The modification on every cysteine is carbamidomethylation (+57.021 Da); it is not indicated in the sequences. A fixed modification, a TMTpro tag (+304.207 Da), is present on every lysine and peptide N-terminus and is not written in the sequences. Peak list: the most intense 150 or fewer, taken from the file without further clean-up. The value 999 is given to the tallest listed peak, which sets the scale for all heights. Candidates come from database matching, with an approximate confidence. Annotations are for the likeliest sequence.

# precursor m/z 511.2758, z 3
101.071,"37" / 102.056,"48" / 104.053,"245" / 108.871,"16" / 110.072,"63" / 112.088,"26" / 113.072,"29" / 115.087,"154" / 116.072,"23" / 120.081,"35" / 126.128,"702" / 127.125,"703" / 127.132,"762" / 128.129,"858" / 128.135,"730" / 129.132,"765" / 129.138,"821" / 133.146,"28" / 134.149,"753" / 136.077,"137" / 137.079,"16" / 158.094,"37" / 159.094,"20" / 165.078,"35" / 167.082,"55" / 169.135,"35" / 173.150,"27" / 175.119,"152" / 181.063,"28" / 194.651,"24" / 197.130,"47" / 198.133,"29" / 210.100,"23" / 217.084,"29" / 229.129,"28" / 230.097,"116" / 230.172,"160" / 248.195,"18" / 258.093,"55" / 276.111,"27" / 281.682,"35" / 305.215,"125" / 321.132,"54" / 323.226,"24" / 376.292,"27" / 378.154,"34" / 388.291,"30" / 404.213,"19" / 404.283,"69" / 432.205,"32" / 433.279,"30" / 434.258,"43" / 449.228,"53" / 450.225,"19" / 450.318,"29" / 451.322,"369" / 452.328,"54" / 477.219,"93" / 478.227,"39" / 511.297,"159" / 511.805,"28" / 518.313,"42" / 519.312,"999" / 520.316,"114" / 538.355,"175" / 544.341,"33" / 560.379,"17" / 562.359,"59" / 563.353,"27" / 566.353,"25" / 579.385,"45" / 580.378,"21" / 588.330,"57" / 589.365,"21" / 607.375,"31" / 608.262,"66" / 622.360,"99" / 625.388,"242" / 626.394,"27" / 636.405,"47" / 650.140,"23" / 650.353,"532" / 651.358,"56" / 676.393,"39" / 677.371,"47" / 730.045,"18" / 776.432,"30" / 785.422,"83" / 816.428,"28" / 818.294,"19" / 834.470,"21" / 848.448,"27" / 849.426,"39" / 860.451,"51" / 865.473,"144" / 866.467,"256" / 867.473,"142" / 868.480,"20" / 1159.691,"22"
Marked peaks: y(1) at 451.322, y(2) at 538.355, y(3) at 625.388, y(4) at 785.422, b(1) at 404.283, b(2) at 519.312, b(3) at 650.353, y(3)-H2O at 607.375, a(1) at 376.292, a(3) at 622.360, internal PC-CO at 230.097, internal PC at 258.093, imm M at 104.053, tag ion at 305.215, reporter at 126.128, reporter at 127.125, reporter at 127.132, reporter at 128.129, reporter at 128.135, reporter at 129.132, reporter at 129.138, reporter at 133.146, reporter at 134.149, y(1)+i at 452.328, b(2)+i at 520.316, y(3)+i at 626.394, b(3)+i at 651.358
Peptide: VDMPCSSK (confidence 0.99)
PTMs: only the fixed ones | Formula: C52[13C]14H112N12[15N]4O20S2 | Mass error: +1.6 ppm | Bond coverage: 7 of 7 | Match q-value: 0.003 | Taxon: Mus musculus

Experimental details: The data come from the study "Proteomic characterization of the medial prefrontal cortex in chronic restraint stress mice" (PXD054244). Sample source (organism): Mus musculus. Sample details: material: medial prefrontal cortex. Protease: trypsin. Instrument = Orbitrap Fusion Lumos.